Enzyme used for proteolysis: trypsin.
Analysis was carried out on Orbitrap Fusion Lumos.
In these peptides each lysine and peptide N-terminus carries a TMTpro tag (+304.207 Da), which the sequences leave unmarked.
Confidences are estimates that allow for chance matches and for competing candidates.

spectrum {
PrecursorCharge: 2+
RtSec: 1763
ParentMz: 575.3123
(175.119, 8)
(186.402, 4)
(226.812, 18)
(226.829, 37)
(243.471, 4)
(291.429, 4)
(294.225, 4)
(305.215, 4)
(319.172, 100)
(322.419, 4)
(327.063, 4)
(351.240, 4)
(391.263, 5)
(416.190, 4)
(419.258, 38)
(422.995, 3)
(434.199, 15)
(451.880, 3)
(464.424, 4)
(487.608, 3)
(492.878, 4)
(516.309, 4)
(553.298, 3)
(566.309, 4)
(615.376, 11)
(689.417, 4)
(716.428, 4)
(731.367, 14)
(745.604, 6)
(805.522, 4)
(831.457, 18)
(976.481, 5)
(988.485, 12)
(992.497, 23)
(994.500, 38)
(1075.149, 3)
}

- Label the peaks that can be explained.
  175.12	y1
319.17	y3
434.20	y4
731.37	y7
419.26	b1
516.31	b2
615.38	b3
716.43	b4
831.46	b5
416.19	y4-H2O
391.26	a1
566.31	prec-H2O++
305.22	tag ion

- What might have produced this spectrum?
  NPVTN(+0.98)SGR
Conf.: firm

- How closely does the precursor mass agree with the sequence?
  A theoretical m/z of 575.3128 puts the error at -0.9 ppm.

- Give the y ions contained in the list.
  y1, y3, y4 and y7.

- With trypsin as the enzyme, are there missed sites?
  No missed cleavages.

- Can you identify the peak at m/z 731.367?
  The ion y7 accounts for m/z 731.367: the last 7 residues (PVTNSGR), charge 1+.